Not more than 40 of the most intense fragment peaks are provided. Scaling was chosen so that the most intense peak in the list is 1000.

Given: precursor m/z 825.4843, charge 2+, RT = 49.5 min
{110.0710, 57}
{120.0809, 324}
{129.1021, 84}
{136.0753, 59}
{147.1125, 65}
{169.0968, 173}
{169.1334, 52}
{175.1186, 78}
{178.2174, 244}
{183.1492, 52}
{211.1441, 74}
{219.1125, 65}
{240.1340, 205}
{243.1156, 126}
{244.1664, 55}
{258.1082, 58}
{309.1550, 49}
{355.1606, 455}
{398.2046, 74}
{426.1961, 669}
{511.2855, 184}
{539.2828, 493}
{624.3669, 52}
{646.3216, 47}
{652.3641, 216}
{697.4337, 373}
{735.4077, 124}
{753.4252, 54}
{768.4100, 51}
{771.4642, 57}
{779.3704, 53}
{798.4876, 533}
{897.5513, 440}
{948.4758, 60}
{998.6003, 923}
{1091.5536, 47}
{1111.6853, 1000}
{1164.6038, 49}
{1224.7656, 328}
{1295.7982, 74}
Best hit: PAADAILTVTPAAAVLR
Estimated probability: 0.99
Mods: none; Calculated mass: 1648.9512 Da; Precursor mass error: +1.7 ppm; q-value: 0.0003
Ion assignments:
y1: 175.1186
y7: 697.4337
y8: 798.4876
y9: 897.5513
y10: 998.6003
y11: 1111.6853
y12: 1224.7656
y13: 1295.7982
b2: 169.0968
b3: 240.1340
b4: 355.1606
b5: 426.1961
b6: 539.2828
b7: 652.3641
b8-18: 735.4077
a5: 398.2046
a6: 511.2855
a7: 624.3669
int(AAD): 258.1082

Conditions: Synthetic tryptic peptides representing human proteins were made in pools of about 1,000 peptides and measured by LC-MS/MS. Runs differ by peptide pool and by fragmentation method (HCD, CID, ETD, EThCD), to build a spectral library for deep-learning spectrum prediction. Recorded for this sample: run type: standard; material: synthetic tryptic peptide pool. For these measurements the instrument was Orbitrap Fusion ETD and fragmentation was done by HCD. These are synthetic peptides, not a digest.